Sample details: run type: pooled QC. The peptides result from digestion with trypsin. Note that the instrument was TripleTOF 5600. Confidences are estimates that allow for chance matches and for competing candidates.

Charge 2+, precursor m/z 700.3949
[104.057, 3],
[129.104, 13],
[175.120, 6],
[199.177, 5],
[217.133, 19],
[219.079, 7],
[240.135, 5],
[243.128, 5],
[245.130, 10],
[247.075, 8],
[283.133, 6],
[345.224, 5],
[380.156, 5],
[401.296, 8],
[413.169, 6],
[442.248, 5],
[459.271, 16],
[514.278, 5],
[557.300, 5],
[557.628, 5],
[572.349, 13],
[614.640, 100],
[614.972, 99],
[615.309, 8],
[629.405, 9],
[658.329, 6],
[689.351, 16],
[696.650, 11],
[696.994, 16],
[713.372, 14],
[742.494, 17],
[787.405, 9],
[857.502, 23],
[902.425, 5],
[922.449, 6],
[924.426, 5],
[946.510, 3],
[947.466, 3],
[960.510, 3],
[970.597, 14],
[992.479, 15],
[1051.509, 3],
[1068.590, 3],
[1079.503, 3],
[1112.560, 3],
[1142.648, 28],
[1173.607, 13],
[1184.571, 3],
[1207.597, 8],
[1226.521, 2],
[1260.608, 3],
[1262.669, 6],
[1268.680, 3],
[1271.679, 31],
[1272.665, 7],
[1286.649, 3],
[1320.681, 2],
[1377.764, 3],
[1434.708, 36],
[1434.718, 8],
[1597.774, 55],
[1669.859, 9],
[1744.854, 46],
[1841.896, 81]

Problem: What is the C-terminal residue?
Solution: The residue is arginine (R).

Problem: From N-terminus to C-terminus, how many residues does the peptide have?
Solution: 12 residues long.

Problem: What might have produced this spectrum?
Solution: KEGDIDIVELLR 0.99

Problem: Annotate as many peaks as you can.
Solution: 175.120 -> y1; 240.135 -> b2-18; 401.296 -> y3; 413.169 -> b4-17; 629.405 -> y5; 742.494 -> y6; 857.502 -> y7; 970.597 -> y8; 1068.590 -> y9-17; 1142.648 -> y10; 1271.679 -> y11

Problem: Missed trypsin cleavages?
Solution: Cleavage was missed after K1, for a total of 1.

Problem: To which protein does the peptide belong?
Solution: Titin (A0A8P4FY84), residues 3501 to 3512.

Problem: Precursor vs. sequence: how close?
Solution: Error +2.4 ppm vs. calculated m/z 700.3932.

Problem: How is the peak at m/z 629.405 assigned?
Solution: Assignment for m/z 629.405: y5, i.e. the last 5 residues (VELLR), charge 1+.